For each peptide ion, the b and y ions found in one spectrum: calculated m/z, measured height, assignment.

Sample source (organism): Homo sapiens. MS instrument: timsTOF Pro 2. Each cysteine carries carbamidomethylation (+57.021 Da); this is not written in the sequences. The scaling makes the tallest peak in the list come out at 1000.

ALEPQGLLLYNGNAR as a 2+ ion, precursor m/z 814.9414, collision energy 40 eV
<peaks>
1315.712 = 612 [y12]
1218.659 = 619 [y11]
1090.600 = 952 [y10]
935.556 = 456 [b9]
920.495 = 524 [y8]
822.472 = 749 [b8]
807.411 = 517 [y7]
709.388 = 871 [b7]
694.327 = 605 [y6]
539.282 = 1000 [b5]
417.220 = 755 [y4]
</peaks>

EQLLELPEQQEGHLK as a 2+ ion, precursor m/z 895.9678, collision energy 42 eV
<peaks>
1533.827 = 333 [y13]
1531.739 = 255 [b13]
1420.743 = 300 [y12]
1307.659 = 266 [y11]
1178.616 = 229 [y10]
1065.532 = 1000 [y9]
968.480 = 270 [y8]
823.456 = 487 [b7]
726.403 = 622 [b6]
613.319 = 734 [b5]
484.277 = 498 [b4]
454.277 = 397 [y4]
371.193 = 614 [b3]
260.197 = 551 [y2]
</peaks>

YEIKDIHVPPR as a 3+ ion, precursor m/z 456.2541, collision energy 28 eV
<peaks>
718.436 = 59 [y6]
537.825 = 702 [y9++]
468.293 = 479 [y4]
450.235 = 952 [b7++]
406.197 = 792 [b3]
369.224 = 1000 [y3]
</peaks>

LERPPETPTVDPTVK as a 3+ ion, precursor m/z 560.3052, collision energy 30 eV
<peaks>
1086.568 = 29 [y10]
1021.531 = 290 [b9]
856.477 = 402 [y8]
823.431 = 368 [b7]
783.412 = 415 [y14++]
759.425 = 183 [y7]
722.383 = 206 [b6]
718.891 = 279 [y13++]
658.377 = 243 [y6]
640.840 = 360 [y12++]
593.341 = 358 [b5]
559.309 = 295 [y5]
479.266 = 465 [y9++]
444.282 = 381 [y4]
428.742 = 1000 [y8++]
412.219 = 311 [b7++]
399.235 = 353 [b3]
361.695 = 360 [b6++]
</peaks>

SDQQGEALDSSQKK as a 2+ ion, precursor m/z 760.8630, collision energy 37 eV
<peaks>
1062.543 = 704 [y10]
1005.521 = 362 [y9]
876.479 = 697 [y8]
829.369 = 368 [b8]
805.441 = 1000 [y7]
716.285 = 631 [b7]
692.357 = 375 [y6]
577.330 = 875 [y5]
459.183 = 881 [b4]
</peaks>

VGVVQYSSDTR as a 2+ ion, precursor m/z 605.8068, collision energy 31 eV
<peaks>
1111.538 = 372 [y10]
955.448 = 179 [y8]
856.380 = 444 [y7]
728.321 = 367 [y6]
646.356 = 662 [b6]
565.258 = 1000 [y5]
</peaks>

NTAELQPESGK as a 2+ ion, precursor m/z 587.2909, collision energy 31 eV
<peaks>
958.484 = 533 [y9]
887.447 = 282 [y8]
758.404 = 324 [y7]
645.320 = 776 [y6]
529.262 = 174 [b5]
517.262 = 1000 [y5]
416.178 = 336 [b4]
</peaks>

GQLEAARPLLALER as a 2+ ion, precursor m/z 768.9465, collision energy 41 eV
<peaks>
1362.774 = 362 [b13]
1120.647 = 638 [b11]
936.526 = 834 [b9]
811.504 = 669 [y7]
726.389 = 1000 [b7]
601.367 = 638 [y5]
499.251 = 638 [b5]
299.171 = 599 [b3]
</peaks>

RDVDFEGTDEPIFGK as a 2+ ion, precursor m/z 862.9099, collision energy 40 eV
<peaks>
1374.617 = 235 [b12]
1239.589 = 706 [y11]
1164.480 = 268 [b10]
963.478 = 751 [y9]
906.457 = 438 [y8]
819.363 = 660 [b7]
690.382 = 549 [y6]
561.340 = 1000 [y5]
486.231 = 751 [b4]
351.203 = 817 [y3]
</peaks>

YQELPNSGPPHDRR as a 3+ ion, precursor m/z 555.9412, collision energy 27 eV
<peaks>
1335.596 = 344 [b12]
1220.569 = 495 [b11]
1132.561 = 321 [y10]
889.405 = 406 [b8]
751.877 = 509 [y13++]
687.847 = 1000 [y12++]
623.326 = 490 [y11++]
566.784 = 816 [y10++]
534.256 = 642 [b4]
421.172 = 637 [b3]
331.220 = 396 [y2]
292.129 = 363 [b2]
</peaks>

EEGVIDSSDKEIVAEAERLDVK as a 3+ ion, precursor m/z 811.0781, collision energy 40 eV
<peaks>
1189.522 = 173 [b11]
1151.592 = 569 [y21++]
1143.061 = 596 [b21++]
1093.527 = 910 [b20++]
1087.071 = 498 [y20++]
1058.560 = 1000 [y19++]
1030.553 = 718 [y9]
1009.026 = 404 [y18++]
959.516 = 282 [y8]
952.484 = 416 [y17++]
894.971 = 290 [y16++]
830.473 = 361 [y7]
801.381 = 518 [b15++]
750.425 = 369 [y13++]
643.293 = 404 [b6]
630.393 = 188 [y5]
565.314 = 549 [y10++]
528.266 = 337 [b5]
515.780 = 655 [y9++]
480.261 = 933 [y8++]
415.182 = 263 [b4]
316.114 = 565 [b3]
246.181 = 612 [y2]
</peaks>